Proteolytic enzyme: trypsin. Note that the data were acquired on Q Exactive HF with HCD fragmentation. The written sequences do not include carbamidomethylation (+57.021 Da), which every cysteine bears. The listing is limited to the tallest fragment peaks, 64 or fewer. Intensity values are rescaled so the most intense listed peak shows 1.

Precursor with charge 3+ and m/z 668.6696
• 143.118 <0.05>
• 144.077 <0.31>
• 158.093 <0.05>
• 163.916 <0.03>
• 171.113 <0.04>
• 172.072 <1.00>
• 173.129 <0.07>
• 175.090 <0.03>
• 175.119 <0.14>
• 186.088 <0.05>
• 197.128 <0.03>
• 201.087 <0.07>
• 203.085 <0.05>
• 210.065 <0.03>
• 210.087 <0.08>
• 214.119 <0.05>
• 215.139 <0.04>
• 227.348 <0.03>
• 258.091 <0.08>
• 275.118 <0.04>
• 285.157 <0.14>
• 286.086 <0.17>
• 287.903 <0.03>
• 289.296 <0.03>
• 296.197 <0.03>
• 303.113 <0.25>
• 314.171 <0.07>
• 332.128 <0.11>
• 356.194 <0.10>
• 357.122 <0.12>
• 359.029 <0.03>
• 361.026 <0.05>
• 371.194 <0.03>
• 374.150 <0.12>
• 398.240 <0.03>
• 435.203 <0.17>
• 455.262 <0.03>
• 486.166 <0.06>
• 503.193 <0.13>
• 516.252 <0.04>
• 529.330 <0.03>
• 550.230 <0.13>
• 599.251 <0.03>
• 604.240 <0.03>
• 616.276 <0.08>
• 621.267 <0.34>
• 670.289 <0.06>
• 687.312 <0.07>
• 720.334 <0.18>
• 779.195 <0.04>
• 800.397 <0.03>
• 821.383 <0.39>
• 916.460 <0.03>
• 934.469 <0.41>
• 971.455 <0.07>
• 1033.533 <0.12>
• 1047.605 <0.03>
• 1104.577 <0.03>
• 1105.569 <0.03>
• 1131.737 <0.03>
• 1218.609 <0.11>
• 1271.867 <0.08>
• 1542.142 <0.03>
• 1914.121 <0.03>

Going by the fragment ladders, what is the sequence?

The uncharged mass of the precursor at m/z 668.6696 (3+) is 2002.987 Da.

y ions: C-terminus first, starting mass water plus a proton (19.018):
y1 175.119: +156.101 = R
y3 435.203: +260.084 = possibly E + M
y4 550.230: +115.027 = D
y5 621.267: +71.037 = A
y6 720.334: +99.067 = V
y7 821.383: +101.049 = T
y8 934.469: +113.086 = L/I
y9 1033.533: +99.064 = V
y10 1104.577: +71.044 = A
y11 1218.609: +114.032 = N
Step from the final y ion to the whole peptide (MH+): 785.39 = an unread stretch

b ladder as read from the N-terminus, with a proton (1.007) as the base:
b? 172.072: +171.065 = possibly G + N
b? 303.113: +131.041 = M
b? 374.150: +71.037 = A
b? 503.193: +129.043 = E
b? 616.276: +113.083 = L/I
b? 687.312: +71.036 = A
b? 971.455: +284.143 = possibly F + H, or Q + R

From b 687.312, y 1218.609 and the neutral mass: 99.08 = V

Putting the steps together: <gap 171.065>MAELAVNAVLTVAD<gap 260.084>R. This is not a full sequence. I and L are not distinguished.

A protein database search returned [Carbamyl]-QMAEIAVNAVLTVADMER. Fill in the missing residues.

Gap 171.065 -> [Carbamyl]-Q (171.064)
Gap 260.084 -> ME (260.083)
Calculated mass 2002.982 Da; observed 2002.987 Da.

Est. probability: 90%
Explained peaks: 172.072 [b_1+], 934.469 [y_8+], 821.383 [y_7+], 621.267 [y_5+], 144.077 [a_1+], 303.113 [b_2+], 720.334 [y_6+], 286.086 [b_2-NH3+], 435.203 [y_3+], 175.119 [y_1+], 285.157 [int. AVN], 503.193 [b_4+], 550.230 [y_4+], 357.122 [b_3-NH3+], 374.150 [b_3+], 1033.533 [y_9+], 1218.609 [y_11+], 332.128 [int. MAE], 356.194 [int. AVNA], 616.276 [b_5+], 687.312 [b_6+], 201.087 [int. AE], 314.171 [int. AEI], 971.455 [b_9+], 670.289 [b_6-NH3+], 486.166 [b_4-NH3+], 214.119 [int. VN], 203.085 [int. MA], 143.118 [int. AV-CO], 158.093 [y_1-NH3+], 186.088 [int. NA], 215.139 [int. LT], 171.113 [int. AV], 275.118 [a_2+], 398.240 [int. IAVN], 175.090 [int. MA-CO], 916.460 [y_8-H2O+], 197.128 [int. LT-H2O], 1104.577 [y_10+], 604.240 [y_5-NH3+], 599.251 [b_5-NH3+]